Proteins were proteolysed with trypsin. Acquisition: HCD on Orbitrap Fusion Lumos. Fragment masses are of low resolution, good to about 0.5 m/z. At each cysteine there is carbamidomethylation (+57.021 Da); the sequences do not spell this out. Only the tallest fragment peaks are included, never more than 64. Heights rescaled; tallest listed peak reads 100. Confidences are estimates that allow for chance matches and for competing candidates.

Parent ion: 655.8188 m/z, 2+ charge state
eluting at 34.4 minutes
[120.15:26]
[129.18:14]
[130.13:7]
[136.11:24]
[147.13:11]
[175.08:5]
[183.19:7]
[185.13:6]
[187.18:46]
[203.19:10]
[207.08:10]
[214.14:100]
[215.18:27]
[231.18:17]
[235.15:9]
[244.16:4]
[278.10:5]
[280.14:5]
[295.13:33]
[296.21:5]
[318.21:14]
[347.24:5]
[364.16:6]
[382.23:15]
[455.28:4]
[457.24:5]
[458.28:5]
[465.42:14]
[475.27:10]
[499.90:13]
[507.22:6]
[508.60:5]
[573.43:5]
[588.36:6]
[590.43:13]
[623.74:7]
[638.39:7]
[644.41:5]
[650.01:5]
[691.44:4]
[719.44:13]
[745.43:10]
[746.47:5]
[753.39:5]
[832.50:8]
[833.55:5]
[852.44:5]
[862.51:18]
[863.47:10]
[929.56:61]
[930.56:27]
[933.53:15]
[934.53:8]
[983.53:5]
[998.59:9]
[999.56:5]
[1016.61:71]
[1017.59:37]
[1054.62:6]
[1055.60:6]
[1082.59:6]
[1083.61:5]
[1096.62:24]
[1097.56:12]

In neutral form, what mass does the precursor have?
1309.623 Da, found by subtracting 1.00728 from the m/z and multiplying the difference by 2.

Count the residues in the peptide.
The peptide has 11 residues.

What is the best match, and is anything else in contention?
{"FM[+15.9949]SPLEDQTVK": "very strong, 99%"}

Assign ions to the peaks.
ion	m/z
y1-18	129.18
y1	147.13
b2	295.13
y3	347.24
b3-18	364.16
b3	382.23
y4-17	458.28
y8^2	465.42
y4	475.27
y9-18^2	499.90
y5	590.43
y6	719.44
y7	832.50
y7+i	833.55
y8	929.56
y8+i	930.56
y9-18	998.59
y9	1016.61
y9+i	1017.59

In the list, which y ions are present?
y1, y3, y4, y5, y6, y7, y8 and y9.

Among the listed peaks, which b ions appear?
b2 and b3.

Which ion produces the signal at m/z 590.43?
The peak at m/z 590.43 belongs to y5, i.e. the last 5 residues (DQTVK), charge 1+.